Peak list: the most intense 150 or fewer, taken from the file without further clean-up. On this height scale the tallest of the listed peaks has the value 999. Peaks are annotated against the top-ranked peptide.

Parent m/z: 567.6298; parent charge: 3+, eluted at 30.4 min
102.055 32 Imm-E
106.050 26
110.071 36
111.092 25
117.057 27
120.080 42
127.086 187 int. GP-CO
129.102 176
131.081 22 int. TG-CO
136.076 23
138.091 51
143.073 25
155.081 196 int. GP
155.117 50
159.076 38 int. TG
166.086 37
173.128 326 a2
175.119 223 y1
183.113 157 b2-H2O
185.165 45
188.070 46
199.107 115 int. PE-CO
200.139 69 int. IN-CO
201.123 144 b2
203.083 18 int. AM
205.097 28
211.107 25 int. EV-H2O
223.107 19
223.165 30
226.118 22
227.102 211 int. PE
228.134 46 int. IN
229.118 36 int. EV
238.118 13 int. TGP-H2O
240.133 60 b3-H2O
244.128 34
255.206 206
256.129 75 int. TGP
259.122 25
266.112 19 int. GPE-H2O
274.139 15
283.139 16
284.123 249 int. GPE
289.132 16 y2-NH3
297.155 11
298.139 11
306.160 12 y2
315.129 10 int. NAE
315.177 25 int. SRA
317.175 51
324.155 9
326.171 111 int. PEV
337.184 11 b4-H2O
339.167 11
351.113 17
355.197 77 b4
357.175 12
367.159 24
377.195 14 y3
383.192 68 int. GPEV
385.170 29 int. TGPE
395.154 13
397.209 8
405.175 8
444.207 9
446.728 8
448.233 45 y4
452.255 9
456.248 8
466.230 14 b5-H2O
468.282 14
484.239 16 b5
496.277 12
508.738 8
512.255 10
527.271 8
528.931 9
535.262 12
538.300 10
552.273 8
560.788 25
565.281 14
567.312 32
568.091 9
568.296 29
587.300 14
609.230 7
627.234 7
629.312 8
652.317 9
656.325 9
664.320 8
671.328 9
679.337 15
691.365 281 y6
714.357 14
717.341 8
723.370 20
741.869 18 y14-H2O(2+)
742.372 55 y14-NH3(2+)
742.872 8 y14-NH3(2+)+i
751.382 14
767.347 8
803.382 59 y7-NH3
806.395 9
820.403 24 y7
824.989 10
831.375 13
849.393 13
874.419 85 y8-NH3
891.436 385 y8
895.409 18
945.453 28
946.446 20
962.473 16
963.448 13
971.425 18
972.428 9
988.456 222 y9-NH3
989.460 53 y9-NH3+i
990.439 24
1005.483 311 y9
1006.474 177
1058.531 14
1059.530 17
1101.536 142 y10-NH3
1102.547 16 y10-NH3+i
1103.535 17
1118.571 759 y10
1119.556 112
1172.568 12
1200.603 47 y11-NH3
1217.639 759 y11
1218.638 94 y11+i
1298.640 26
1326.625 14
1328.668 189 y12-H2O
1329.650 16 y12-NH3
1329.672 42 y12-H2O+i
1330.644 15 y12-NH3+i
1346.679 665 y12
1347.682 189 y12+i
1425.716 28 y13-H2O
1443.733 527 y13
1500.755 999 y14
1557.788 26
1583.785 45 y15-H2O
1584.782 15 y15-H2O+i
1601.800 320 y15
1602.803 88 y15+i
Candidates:
1. VTGPEVINAESRAAMR, 0.99
Chemical formula: C70H121N23O24S | Calculated monoisotopic mass: 1699.8676 Da | Precursor error: +0.0 ppm | Matched intensity: 81% | Bond coverage: 14 of 15 | Species: Pseudomonas aeruginosa | Observed mass: 1699.868 Da | Cleavage: one end was not made by the enzyme

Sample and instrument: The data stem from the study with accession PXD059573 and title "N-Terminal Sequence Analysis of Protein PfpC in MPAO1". The sample was sourced from Pseudomonas aeruginosa PAO1. Sample conditions: strain: MPAO1; extract: in-gel protease digest. The peptides come from proteins digested with chymotrypsin. The peptides were measured on Q Exactive HF.